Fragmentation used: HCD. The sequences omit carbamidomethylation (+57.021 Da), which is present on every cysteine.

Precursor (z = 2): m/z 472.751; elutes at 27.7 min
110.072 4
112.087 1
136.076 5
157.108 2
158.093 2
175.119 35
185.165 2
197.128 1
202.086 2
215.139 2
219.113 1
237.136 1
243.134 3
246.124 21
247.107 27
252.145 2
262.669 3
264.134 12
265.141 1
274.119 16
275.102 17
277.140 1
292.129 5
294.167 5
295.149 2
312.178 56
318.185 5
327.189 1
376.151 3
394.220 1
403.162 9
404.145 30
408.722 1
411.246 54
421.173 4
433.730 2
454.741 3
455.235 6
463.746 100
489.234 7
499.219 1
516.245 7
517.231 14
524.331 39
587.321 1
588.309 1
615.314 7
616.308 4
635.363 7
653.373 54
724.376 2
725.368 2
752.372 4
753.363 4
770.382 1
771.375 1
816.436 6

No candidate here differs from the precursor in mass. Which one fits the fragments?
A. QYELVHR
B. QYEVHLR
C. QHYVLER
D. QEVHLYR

QYELVHR, labeled A. Tally of matched b and y ions: 12 for A, 10 for B, 4 for C and 4 for D.

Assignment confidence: 0.99
Ions assigned:
y1	175.119
y2	312.178
y3	411.246
y4	524.331
y4++	262.669
y5	653.373
y5++	327.189
y6	816.436
y6++	408.722
b2	292.129
b3	421.173
b6	770.382
y1-H2O	157.108
y1-NH3	158.093
y2-H2O	294.167
y2-NH3	295.149
y3-NH3	394.220
y5-H2O	635.363
y5-H2O++	318.185
b2-H2O	274.119
b2-NH3	275.102
b3-H2O	403.162
b3-NH3	404.145
b4-H2O	516.245
b4-NH3	517.231
b5-H2O	615.314
b6-H2O	752.372
b6-NH3	753.363
a2	264.134
p-H2O++	463.746
EL-CO internal	215.139
VH internal	237.136
EL internal	243.134
imm. H	110.072
imm. R-NH3	112.087
imm. Y	136.076